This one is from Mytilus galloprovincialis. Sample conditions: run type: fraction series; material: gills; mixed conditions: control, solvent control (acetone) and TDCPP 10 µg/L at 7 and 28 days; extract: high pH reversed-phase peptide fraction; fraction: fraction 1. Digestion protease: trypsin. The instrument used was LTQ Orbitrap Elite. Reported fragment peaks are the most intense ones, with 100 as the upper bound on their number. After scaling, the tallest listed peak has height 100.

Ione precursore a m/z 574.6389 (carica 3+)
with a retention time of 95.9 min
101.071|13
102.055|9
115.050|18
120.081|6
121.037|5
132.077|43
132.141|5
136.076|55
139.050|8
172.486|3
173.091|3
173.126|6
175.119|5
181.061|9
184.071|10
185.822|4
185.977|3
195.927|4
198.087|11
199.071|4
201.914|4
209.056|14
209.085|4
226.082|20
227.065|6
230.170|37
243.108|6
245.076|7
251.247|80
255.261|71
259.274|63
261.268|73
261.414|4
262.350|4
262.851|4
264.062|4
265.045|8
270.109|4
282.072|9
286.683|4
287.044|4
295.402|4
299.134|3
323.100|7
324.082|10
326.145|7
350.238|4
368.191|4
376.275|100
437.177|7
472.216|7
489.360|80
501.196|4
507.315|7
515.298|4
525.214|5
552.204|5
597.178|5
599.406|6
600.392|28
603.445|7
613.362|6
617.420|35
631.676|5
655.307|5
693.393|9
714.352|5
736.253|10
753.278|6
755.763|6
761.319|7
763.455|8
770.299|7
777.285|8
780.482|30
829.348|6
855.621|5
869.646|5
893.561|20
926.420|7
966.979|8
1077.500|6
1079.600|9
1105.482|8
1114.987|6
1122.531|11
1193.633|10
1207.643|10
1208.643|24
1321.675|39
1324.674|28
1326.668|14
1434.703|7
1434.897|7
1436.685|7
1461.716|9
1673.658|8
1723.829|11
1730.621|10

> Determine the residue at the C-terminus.
Lysine, i.e. K.

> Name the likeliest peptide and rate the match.
1. NQDEADRLYQLK(tmt) (99%)

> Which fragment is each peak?
ion	m/z
y_1	376.275
y_2	489.360
y_3	617.420
y_4	780.482
y_5	893.561
b_2	243.108
b_7	829.348
b_9	1105.482
y_3-H2O	599.406
y_3-NH3	600.392
y_4-NH3	763.455
b_2-NH3	226.082
a_9	1077.500
int EADR	472.216
Q immonium	101.071
E immonium	102.055
Y immonium	136.076
intact tag	230.170